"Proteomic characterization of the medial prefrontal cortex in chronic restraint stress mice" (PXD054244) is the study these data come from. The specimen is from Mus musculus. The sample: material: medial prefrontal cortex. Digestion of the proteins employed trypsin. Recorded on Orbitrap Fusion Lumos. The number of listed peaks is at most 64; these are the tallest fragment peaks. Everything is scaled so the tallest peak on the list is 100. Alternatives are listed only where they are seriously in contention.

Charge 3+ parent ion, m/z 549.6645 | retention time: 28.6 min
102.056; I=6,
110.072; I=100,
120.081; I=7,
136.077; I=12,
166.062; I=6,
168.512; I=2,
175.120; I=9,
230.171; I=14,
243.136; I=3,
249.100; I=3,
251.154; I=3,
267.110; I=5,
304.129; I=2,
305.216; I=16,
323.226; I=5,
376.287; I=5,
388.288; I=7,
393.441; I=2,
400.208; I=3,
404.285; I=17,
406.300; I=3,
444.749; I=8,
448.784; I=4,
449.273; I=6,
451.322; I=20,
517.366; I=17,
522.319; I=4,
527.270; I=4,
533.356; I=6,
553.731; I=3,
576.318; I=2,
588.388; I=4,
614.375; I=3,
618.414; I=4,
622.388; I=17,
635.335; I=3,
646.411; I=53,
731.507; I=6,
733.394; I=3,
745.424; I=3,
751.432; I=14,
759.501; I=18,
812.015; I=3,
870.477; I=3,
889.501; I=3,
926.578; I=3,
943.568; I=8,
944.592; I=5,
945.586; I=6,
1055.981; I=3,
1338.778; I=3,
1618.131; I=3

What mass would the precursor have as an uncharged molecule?
1645.972 Da. Working: subtract the proton mass 1.00728 from the m/z, then multiply by 3.

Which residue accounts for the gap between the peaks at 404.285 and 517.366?
Observed difference: 113.081. Matching residue: leucine or isoleucine (L/I). Residue mass: 113.084.

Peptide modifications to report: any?
Yep: a TMTpro tag on the N-terminus and a TMTpro tag on K9.

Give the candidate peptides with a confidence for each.
  (+304.21)-VIEIHEGNK(+304.21) (very high, 99%)

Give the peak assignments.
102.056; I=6 imm(E),
110.072; I=100 imm(H),
120.081; I=7 unknown,
136.077; I=12 unknown,
166.062; I=6 unknown,
168.512; I=2 unknown,
175.120; I=9 unknown,
230.171; I=14 unknown,
243.136; I=3 internal-IE,
249.100; I=3 internal-HE-H2O,
251.154; I=3 internal-IH,
267.110; I=5 internal-HE,
304.129; I=2 unknown,
305.216; I=16 cleaved tag,
323.226; I=5 unknown,
376.287; I=5 a1,
388.288; I=7 unknown,
393.441; I=2 unknown,
400.208; I=3 unknown,
404.285; I=17 b1,
406.300; I=3 unknown,
444.749; I=8 y5++,
448.784; I=4 b5++,
449.273; I=6 unknown,
451.322; I=20 y1,
517.366; I=17 b2,
522.319; I=4 unknown,
527.270; I=4 unknown,
533.356; I=6 unknown,
553.731; I=3 unknown,
576.318; I=2 unknown,
588.388; I=4 unknown,
614.375; I=3 unknown,
618.414; I=4 a3,
622.388; I=17 y3,
635.335; I=3 unknown,
646.411; I=53 b3,
731.507; I=6 a4,
733.394; I=3 unknown,
745.424; I=3 unknown,
751.432; I=14 y4,
759.501; I=18 b4,
812.015; I=3 unknown,
870.477; I=3 y5-H2O,
889.501; I=3 unknown,
926.578; I=3 unknown,
943.568; I=8 unknown,
944.592; I=5 unknown,
945.586; I=6 unknown,
1055.981; I=3 unknown,
1338.778; I=3 unknown,
1618.131; I=3 unknown

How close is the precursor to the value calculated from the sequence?
Against the calculated m/z of 549.6622, the error is +4.1 ppm.

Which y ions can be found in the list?
y1, y3, y4 and y5.

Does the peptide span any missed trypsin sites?
No missed sites.